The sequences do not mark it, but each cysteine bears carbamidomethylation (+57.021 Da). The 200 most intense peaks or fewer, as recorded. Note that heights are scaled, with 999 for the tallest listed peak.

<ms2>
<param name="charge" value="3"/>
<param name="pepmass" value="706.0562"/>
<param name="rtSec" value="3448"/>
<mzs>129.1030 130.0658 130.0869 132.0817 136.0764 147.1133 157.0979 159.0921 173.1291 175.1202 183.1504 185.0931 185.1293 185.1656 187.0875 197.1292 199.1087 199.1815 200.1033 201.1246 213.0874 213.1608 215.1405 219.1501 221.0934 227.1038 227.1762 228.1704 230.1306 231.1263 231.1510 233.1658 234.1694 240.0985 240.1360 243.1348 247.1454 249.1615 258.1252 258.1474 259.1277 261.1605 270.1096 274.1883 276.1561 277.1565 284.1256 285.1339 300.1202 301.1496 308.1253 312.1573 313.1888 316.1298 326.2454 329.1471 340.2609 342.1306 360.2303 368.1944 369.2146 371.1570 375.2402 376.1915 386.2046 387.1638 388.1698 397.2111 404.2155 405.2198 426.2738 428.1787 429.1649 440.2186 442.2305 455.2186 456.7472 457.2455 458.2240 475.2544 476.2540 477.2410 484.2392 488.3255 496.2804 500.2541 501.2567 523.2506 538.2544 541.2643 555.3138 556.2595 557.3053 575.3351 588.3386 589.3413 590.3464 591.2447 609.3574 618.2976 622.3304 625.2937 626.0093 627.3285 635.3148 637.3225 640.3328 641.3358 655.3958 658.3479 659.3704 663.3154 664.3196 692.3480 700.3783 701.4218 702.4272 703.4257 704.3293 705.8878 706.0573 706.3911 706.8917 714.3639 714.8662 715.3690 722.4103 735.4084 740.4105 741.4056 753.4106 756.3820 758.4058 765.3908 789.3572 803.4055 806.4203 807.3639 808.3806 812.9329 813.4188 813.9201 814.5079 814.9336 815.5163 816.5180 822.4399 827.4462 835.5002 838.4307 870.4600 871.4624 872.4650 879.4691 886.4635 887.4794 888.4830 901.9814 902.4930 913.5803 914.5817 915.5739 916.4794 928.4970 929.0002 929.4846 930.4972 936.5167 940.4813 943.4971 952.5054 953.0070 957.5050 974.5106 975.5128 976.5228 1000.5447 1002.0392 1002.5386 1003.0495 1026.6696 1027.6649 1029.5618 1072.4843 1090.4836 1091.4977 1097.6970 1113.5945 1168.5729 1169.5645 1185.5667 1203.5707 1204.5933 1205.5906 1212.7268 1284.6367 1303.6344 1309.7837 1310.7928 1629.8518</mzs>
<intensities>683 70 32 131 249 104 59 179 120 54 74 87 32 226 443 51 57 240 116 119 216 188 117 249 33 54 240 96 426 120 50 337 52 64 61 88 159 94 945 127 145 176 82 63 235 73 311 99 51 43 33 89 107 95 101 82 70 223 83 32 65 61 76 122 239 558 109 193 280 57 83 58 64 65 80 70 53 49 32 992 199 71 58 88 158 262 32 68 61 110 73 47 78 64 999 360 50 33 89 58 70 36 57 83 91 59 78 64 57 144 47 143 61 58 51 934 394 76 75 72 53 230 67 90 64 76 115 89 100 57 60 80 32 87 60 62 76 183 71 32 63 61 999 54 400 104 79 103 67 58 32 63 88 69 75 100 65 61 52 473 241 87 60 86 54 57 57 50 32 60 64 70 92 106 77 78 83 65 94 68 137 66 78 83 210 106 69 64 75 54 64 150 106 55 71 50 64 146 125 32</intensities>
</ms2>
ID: AWELYGSPN[Deamidated]ALVLLIAQEK
How sure: 90%
Modifications: deamidation on N9 | Cleavages seen: 16 of 18 | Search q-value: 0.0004 | From protein: Glutathione synthetase (GSS, P48637) | Location: 195-213 | Organism: Homo sapiens | Measured neutral mass: 2115.147 Da
Fragment assignments:
ion	m/z
y1	147.11
y2	276.16
y3	404.22
y4	475.25
y5	588.34
y6	701.42
y7	814.51
y8	913.58
y9	1026.67
y10	1097.70
y11	1212.73
y12	1309.78
y12²⁺	655.40
b2	258.13
b3	387.16
b4	500.25
b5	663.32
b7	807.36
b10	1090.48
b11	1203.57
y1-H2O	129.10
y1-NH3	130.09
y2-H2O	258.15
y2-NH3²⁺	130.07
y3-H2O	386.20
y4-H2O	457.25
y4-NH3	458.22
b7-H2O	789.36
b10-H2O	1072.48
b11-H2O	1185.57
b12-H2O	1284.64
a2	230.13
precursor-NH3³⁺	700.38
precursor³⁺	706.06
internal-SP-CO	157.10
internal-SP	185.09
internal-AL	185.13
internal-LV-CO	185.17
internal-LL-CO	199.18
internal-AQ	200.10
internal-PN[Deamidated]	213.09
internal-LV	213.16
internal-EL-CO	215.14
internal-YG	221.09
internal-LL	227.18
internal-EL	243.13
internal-LY-CO	249.16
internal-LY	277.16
internal-PN[Deamidated]A	284.13
internal-SPN[Deamidated]	300.12
internal-YGS	308.13
internal-IAQ	313.19
internal-WE	316.13
internal-LVL	326.25
internal-AQE	329.15
internal-LLI	340.26
internal-SPN[Deamidated]A	371.16
internal-PN[Deamidated]AL	397.21
internal-LIAQ	426.27
internal-IAQE	442.23
internal-PN[Deamidated]ALV	496.28
Imm-Y	136.08
Imm-W	159.09
b2 iso1	259.13
b3 iso1	388.17
y3 iso1	405.22
y4 iso1	476.25
b4 iso1	501.26
y5 iso1	589.34
y5 iso2	590.35
b5 iso1	664.32
y6 iso1	702.43
y6 iso2	703.43
y7 iso1	815.52
y7 iso2	816.52
y8 iso1	914.58
y9 iso1	1027.66
y12 iso1	1310.79

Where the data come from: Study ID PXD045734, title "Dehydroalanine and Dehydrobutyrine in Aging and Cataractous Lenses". The material is from Homo sapiens. The study quantifies dehydroalanine and dehydrobutyrine modifications on human lens proteins as a function of donor age and age-related nuclear cataract. Lenses from donors of different age groups, with or without cataract, were dissected into regions and fractionated by solubility before label-free proteomics. Sample details: material: lens fiber cells; extract: urea-insoluble fraction; lens region: inner nucleus. The proteins underwent trypsin digestion. Recorded with HCD fragmentation (instrument: Q Exactive).